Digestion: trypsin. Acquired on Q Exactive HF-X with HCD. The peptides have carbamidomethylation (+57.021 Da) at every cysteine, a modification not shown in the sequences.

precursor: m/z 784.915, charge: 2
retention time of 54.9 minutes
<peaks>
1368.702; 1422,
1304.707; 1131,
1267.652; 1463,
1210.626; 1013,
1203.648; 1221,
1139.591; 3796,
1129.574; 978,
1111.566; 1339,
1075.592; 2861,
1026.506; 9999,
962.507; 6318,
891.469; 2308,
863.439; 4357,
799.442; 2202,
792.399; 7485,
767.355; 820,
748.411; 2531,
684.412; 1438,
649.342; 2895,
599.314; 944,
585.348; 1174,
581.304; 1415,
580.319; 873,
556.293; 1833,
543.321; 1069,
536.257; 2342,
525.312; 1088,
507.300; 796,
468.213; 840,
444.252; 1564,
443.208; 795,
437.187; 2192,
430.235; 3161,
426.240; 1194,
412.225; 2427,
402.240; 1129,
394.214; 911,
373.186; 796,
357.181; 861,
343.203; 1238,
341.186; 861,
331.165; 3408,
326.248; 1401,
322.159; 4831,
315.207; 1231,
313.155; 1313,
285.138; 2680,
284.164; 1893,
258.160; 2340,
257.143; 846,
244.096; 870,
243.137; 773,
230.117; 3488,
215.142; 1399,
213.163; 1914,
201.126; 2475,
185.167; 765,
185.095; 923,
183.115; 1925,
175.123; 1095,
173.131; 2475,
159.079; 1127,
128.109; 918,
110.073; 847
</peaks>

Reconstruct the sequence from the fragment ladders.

The 2+ precursor ion, m/z 784.915, has neutral mass 1567.815 Da.

y ions in order from the C-terminus, measured from water plus a proton (19.018):
y1 175.123: +156.105 = R
y2 322.159: +147.036 = M(+15.99)
y3 437.187: +115.028 = D
y4 536.257: +99.070 = V
y5 649.342: +113.085 = L/I
y6 748.411: +99.069 = V
y7 863.439: +115.028 = D
y8 1026.506: +163.067 = Y
y9 1139.591: +113.085 = L/I
y10 1210.626: +71.035 = A
y11 1267.652: +57.026 = G
y12 1368.702: +101.050 = T
From the last y ion to the intact peptide (MH+): 200.12 = possibly L/I + S, or T + V (order not shown)

The b ions, taken from the N-terminus, build up from a proton (1.007):
b2 201.126: +200.119 = possibly L/I + S, or T + V (order not shown)
b? 430.235: +229.109 = possibly Q + T (order not shown)
b? 543.321: +113.086 = L/I

That gives <gap 200.119>TGALYDVLVDM[Oxidation]R; these steps do not settle the rest. Each L may be isoleucine.

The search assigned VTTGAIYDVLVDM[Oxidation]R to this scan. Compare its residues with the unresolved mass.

Gap 200.119 -> VT (200.116)
Its calculated mass is 1567.792 Da, and the precursor gives 1567.815.

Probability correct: 0.99
Identified fragments:
- y(8), 1026.506
- y(8)-CH4SO, 962.507
- y(2), 322.159
- y(7), 863.439
- y(9), 1139.591
- internal TGA, 230.117
- internal TTGA, 331.165
- b(5), 430.235
- y(5), 649.342
- y(9)-CH4SO, 1075.592
- y(6), 748.411
- a(2), 173.131
- b(2), 201.126
- b(5)-H2O, 412.225
- y(4), 536.257
- y(2)-CH4SO, 258.160
- y(7)-CH4SO, 799.442
- y(3), 437.187
- b(2)-H2O, 183.115
- internal VL, 213.163
- b(3)-H2O, 284.164
- y(11), 1267.652
- y(6)-CH4SO, 684.412
- y(12), 1368.702
- internal TGAI, 343.203
- y(11)-CH4SO, 1203.648
- y(12)-CH4SO, 1304.707
- a(5), 402.240
- internal TG, 159.079
- y(1), 175.123
- b(6)-H2O, 525.312
- b(6), 543.321
- y(10), 1210.626
- b(4)-H2O, 341.186
- y(3)-CH4SO, 373.186
- internal VL-CO, 185.167